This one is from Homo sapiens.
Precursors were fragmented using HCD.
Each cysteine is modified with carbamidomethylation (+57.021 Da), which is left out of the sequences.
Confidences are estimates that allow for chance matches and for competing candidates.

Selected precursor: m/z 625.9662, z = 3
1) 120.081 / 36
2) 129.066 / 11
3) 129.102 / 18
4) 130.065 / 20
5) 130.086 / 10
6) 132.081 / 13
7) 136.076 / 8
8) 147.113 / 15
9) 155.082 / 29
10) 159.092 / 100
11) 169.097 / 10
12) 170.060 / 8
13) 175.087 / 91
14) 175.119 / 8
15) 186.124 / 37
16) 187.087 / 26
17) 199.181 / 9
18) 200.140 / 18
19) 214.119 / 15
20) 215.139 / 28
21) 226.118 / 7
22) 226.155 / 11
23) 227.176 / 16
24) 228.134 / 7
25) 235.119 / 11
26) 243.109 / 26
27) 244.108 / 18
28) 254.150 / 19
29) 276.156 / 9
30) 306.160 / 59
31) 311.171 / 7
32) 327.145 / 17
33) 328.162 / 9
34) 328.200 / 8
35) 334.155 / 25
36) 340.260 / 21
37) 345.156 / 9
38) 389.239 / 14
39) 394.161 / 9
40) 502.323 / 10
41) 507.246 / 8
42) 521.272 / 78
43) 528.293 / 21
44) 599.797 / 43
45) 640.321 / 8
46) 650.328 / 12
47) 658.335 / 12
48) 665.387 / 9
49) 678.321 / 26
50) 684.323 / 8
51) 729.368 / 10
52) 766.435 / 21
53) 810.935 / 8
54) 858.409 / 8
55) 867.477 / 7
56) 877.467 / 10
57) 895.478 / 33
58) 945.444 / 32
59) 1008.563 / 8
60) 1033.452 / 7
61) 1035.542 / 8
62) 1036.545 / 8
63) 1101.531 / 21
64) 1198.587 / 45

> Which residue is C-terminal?
Lysine, written K.

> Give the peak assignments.
120.081 is Imm-F | 129.102 is y1-H2O | 130.086 is y1-NH3 | 136.076 is Imm-Y | 147.113 is y1 | 155.082 is int. PG | 159.092 is Imm-W | 235.119 is int. HP | 244.108 is int. WG | 254.150 is int. PGV | 306.160 is a2 | 327.145 is int. WGT-H2O | 334.155 is b2 | 345.156 is int. WGT | 521.272 is y5 | 599.797 is y12++ | 658.335 is y6 | 684.323 is y13-NH3++ | 729.368 is y7 | 858.409 is y8 | 945.444 is y9 | 1101.531 is y11 | 1198.587 is y12

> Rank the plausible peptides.
FWGTWPGVSEAHPGGYK, 99%

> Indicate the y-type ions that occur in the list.
y1, y5, y6, y7, y8, y9, y11 and y12.

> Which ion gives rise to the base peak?
The ion Imm-W gives the peak at m/z 159.092; it corresponds to the immonium ion of tryptophan.

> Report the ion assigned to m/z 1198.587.
For m/z 1198.587, the assignment is y12: the last 12 residues (PGVSEAHPGGYK), charge 1+.